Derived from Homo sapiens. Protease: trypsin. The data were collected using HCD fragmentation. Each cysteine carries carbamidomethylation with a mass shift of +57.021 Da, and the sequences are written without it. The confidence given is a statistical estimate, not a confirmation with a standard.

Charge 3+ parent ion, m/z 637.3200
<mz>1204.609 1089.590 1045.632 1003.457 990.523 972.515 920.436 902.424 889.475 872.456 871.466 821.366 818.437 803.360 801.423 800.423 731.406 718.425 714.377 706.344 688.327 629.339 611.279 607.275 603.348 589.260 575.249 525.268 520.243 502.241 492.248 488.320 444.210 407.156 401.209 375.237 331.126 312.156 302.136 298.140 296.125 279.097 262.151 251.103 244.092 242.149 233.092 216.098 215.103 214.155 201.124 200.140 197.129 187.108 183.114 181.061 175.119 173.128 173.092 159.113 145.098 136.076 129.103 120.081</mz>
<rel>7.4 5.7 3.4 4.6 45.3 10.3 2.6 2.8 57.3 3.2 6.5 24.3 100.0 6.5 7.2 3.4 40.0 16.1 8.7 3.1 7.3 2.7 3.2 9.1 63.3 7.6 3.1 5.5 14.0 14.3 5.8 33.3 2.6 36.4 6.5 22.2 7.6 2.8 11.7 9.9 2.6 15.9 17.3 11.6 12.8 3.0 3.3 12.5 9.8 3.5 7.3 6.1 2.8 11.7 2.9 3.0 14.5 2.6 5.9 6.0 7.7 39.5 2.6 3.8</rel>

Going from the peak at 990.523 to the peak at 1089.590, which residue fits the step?
The gap is 99.067, which matches valine (V), residue mass 99.068.

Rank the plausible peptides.
- YDQLSVN(deam)VTASQDLLSR, near certain, 99%

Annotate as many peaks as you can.
136.076 imm Y | 145.098 TA-CO internal | 159.113 SV-CO internal | 173.092 TA internal | 173.128 LS-CO internal | 175.119 y1 | 183.114 LS-H2O internal | 187.108 SV internal | 201.124 LS internal | 214.155 QL-CO internal | 215.103 VN(deam) internal | 216.098 SQ internal | 242.149 QL internal | 244.092 DQ internal | 251.103 a2 | 262.151 y2 | 279.097 b2 | 302.136 SVN(deam) internal | 331.126 SQD internal | 375.237 y3 | 401.209 y7-NH3++ | 407.156 b3 | 444.210 DQLS internal | 488.320 y4 | 492.248 a4 | 520.243 b4 | 589.260 b5-H2O | 603.348 y5 | 607.275 b5 | 688.327 b6-H2O | 706.344 b6 | 714.377 y6-NH3 | 731.406 y6 | 800.423 y7-H2O | 803.360 b7-H2O | 818.437 y7 | 821.366 b7 | 871.466 y8-H2O | 872.456 y8-NH3 | 889.475 y8 | 902.424 b8-H2O | 920.436 b8 | 972.515 y9-H2O | 990.523 y9 | 1089.590 y10 | 1204.609 y11

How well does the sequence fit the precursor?
The expected m/z is 637.3216, making the error -2.5 ppm.

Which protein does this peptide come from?
Sialic acid-binding Ig-like lectin 12 (SIGLEC12, Q96PQ1), residues 134 to 150.